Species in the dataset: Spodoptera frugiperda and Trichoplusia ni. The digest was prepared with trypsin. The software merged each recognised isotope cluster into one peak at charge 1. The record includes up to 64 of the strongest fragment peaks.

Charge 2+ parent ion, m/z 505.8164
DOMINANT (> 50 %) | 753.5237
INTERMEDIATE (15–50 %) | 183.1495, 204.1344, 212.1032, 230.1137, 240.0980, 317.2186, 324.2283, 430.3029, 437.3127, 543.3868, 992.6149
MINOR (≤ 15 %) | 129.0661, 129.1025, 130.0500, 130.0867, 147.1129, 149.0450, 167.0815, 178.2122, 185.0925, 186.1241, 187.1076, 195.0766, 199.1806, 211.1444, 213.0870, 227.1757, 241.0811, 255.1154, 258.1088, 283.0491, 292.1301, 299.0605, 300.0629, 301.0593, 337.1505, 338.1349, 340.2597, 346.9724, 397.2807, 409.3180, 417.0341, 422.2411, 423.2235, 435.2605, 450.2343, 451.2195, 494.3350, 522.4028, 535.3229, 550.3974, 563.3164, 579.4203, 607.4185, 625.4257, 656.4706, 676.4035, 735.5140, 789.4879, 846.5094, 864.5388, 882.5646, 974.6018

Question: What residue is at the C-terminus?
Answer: That is lysine (K).

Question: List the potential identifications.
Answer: QEPILLLGK, probability 99%

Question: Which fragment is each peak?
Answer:
- y1-H2O, 129.1025
- y1-NH3, 130.0867
- y1, 147.1129
- int. PI-CO, 183.1495
- y2-H2O, 186.1241
- y2-NH3, 187.1076
- int. IL-CO, 199.1806
- y2, 204.1344
- int. PI, 211.1444
- int. IL, 227.1757
- a2, 230.1137
- b2-H2O, 240.0980
- b2-NH3, 241.0811
- b2, 258.1088
- y3, 317.2186
- int. PIL, 324.2283
- b3-H2O, 337.1505
- b3-NH3, 338.1349
- int. ILL, 340.2597
- int. LLLG, 397.2807
- y4, 430.3029
- int. PILL, 437.3127
- b4-H2O, 450.2343
- b4-NH3, 451.2195
- y5, 543.3868
- int. PILLL, 550.3974
- b5-H2O, 563.3164
- int. PILLLG, 607.4185
- y6, 656.4706
- b6-H2O, 676.4035
- y7, 753.5237
- b7-H2O, 789.4879
- b8-H2O, 846.5094
- y8, 882.5646

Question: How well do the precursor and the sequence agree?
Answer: The expected m/z is 505.8159, making the error +1.1 ppm.

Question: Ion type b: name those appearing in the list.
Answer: b2.

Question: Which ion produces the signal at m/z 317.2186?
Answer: Peak m/z 317.2186 -> y3: the last 3 residues (LGK), charge 1+.